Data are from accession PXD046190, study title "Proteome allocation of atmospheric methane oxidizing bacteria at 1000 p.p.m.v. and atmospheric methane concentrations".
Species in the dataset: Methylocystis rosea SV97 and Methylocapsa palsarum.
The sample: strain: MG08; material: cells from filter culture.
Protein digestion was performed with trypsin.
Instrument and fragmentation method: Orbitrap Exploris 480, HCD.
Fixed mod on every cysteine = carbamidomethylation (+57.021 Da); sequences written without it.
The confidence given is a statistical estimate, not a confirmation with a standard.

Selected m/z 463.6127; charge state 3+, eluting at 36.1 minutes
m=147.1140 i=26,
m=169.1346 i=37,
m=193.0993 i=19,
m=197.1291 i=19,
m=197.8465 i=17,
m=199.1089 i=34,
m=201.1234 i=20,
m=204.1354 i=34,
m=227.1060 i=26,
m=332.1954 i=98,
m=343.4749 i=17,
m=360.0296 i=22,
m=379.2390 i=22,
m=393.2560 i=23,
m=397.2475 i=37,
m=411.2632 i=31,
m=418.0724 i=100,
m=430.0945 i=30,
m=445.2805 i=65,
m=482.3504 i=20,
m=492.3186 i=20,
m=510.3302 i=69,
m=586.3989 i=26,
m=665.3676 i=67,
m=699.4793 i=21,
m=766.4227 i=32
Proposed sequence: IPVTVITGYLGAGK [0.50] / IPVTVLTGYLGAGK [0.50]
The sequence fits with Ile and with Leu.
Measured neutral mass: 1387.816 Da
Annotated peaks, taking the likeliest candidate: 147.1140 is y1 | 169.1346 is PV-CO internal | 197.1291 is PV internal | 201.1234 is VT internal | 204.1354 is y2 | 332.1954 is y4 | 393.2560 is b4-H2O | 397.2475 is PVTV internal | 411.2632 is b4 | 445.2805 is y5 | 492.3186 is b5-H2O | 510.3302 is b5 | 665.3676 is y7 | 766.4227 is y8